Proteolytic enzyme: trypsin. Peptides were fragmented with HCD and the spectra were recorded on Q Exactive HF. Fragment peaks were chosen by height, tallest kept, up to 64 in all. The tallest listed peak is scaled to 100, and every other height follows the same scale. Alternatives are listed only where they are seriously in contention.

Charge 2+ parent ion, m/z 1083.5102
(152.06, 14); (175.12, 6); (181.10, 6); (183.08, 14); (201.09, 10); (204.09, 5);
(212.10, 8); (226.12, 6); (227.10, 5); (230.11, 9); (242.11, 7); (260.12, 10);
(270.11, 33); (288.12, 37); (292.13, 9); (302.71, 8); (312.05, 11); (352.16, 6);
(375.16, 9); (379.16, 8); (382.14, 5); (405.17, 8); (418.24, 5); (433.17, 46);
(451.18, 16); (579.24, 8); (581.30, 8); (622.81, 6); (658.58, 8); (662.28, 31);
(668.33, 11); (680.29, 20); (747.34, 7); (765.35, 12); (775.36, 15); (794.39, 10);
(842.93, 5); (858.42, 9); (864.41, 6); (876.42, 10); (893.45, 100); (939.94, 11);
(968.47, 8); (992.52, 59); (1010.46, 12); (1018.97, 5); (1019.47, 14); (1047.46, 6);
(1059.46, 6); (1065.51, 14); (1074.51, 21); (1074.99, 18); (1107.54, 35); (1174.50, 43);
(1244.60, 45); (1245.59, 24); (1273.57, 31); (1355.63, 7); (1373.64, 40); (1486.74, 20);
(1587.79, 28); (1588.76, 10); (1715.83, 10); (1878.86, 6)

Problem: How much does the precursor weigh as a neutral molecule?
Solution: 2165.006 Da, the result of (m/z minus 1.00728) times 2.

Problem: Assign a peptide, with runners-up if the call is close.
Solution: [Acetyl]-SASYQTIEHDVPQSYRDK
How sure: 99%

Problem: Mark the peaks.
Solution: [(893.45, "y7"), (992.52, "y8"), (433.17, "b4-H2O"), (1244.60, "y10"), (1174.50, "b10"), (1373.64, "y11"), (288.12, "b3"), (1107.54, "y9"), (270.11, "b3-H2O"), (662.28, "b6-H2O"), (1273.57, "b11"), (1587.79, "y13"), (1074.51, "precursor-H2O 2+"), (1486.74, "y12"), (680.29, "b6"), (1074.99, "precursor-NH3 2+"), (451.18, "b4"), (775.36, "b7-H2O"), (183.08, "b2-H2O"), (1010.46, "b17 2+"), (668.33, "y5"), (939.94, "y15 2+"), (794.39, "y13 2+"), (1715.83, "y14"), (260.12, "a3"), (876.42, "y7-NH3"), (201.09, "b2"), (292.13, "int YQ"), (858.42, "y14 2+"), (230.11, "int QT"), (212.10, "int QT-H2O"), (579.24, "b5"), (379.16, "int SYQ"), (581.30, "y4"), (1355.63, "y11-H2O"), (747.34, "int PQSYRD"), (1059.46, "b9"), (226.12, "int PQ"), (1878.86, "y15"), (352.16, "int HDV"), (622.81, "y10 2+"), (418.24, "y3"), (382.14, "int EHD"), (1018.97, "y17 2+")]

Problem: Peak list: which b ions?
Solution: b2, b3, b4, b5, b6, b9, b10, b11 and b17.

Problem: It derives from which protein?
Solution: Alkyldihydroxyacetonephosphate synthase (ads-1, O45218, Caenorhabditis elegans), residues 2 to 19.